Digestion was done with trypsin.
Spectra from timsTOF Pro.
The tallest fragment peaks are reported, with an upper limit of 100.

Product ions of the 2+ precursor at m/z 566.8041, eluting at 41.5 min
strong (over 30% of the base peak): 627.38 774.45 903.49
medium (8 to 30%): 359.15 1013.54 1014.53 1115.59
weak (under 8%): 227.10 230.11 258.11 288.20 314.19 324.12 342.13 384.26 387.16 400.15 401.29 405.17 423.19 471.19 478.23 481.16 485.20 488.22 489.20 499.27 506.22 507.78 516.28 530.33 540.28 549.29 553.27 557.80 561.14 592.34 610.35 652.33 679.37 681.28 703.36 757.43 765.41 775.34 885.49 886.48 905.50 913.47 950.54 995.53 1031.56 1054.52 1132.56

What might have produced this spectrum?
TQEFPEILR
Reliability: 99%

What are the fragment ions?
y3 at 401.29, y4 at 530.33, y5 at 627.38, y5++ at 314.19, y6 at 774.45, y7 at 903.49, y8 at 1031.56, y8++ at 516.28, b2 at 230.11, b3 at 359.15, b4 at 506.22, y3-NH3 at 384.26, y5-NH3 at 610.35, y6-NH3 at 757.43, y7-H2O at 885.49, y7-NH3 at 886.48, y8-H2O at 1013.54, y8-NH3 at 1014.53, b3-NH3 at 342.13, b4-H2O at 488.22, b4-NH3 at 489.20, a4 at 478.23, precursor-H2O++ at 557.80, int(PE) at 227.10, int(QE) at 258.11, int(QEF) at 405.17

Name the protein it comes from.
TonB-dependent receptor (BKM63_04855, A0A1J7BY14), residues 142 to 150 (other genes whose proteins hold it: 1).